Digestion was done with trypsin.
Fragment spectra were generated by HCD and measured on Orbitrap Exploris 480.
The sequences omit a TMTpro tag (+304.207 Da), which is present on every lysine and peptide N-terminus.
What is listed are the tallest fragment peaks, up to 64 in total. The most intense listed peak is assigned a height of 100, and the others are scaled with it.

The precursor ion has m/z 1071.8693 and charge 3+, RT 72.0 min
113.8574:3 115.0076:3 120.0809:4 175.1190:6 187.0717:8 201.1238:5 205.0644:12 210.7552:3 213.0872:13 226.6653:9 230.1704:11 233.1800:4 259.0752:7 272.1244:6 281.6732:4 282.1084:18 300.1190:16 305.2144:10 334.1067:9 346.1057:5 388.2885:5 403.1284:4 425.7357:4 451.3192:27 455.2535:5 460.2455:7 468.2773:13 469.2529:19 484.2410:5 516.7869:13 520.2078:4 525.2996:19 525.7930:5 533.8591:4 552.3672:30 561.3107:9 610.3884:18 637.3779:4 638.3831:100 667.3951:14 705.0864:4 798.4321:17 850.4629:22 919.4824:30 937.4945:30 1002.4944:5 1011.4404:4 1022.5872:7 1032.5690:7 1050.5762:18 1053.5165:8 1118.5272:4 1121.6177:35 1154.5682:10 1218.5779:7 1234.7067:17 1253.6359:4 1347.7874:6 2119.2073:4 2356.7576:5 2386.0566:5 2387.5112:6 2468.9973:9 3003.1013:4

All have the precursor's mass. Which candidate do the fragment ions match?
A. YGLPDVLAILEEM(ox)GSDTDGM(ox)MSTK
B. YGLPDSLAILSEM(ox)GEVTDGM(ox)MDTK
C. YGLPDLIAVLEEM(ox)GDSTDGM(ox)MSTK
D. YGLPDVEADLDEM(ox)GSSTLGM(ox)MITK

Best fit: B
Series b and y, matched ions: 6 for A, 15 for B, 6 for C and 6 for D.

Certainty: strong
Matched peaks: 187.0717 [internal-GE]; 201.1238 [internal-SL]; 205.0644 [internal-M(ox)G]; 213.0872 [internal-PD]; 282.1084 [internal-PDS-H2O]; 300.1190 [internal-PDS]; 305.2144 [whole tag]; 334.1067 [internal-EM(ox)G]; 451.3192 [y1]; 468.2773 [b1]; 484.2410 [internal-PDSLA]; 525.2996 [b2]; 552.3672 [y2]; 610.3884 [a3]; 638.3831 [b3]; 667.3951 [y3]; 798.4321 [y4]; 850.4629 [b5]; 919.4824 [b6-H2O]; 937.4945 [b6]; 1002.4944 [y6]; 1022.5872 [a7]; 1032.5690 [b7-H2O]; 1050.5762 [b7]; 1053.5165 [y7-CH4SO]; 1121.6177 [b8]; 1154.5682 [y8-CH4SO]; 1218.5779 [y8]; 1234.7067 [b9]; 1253.6359 [y9-CH4SO]; 1347.7874 [b10]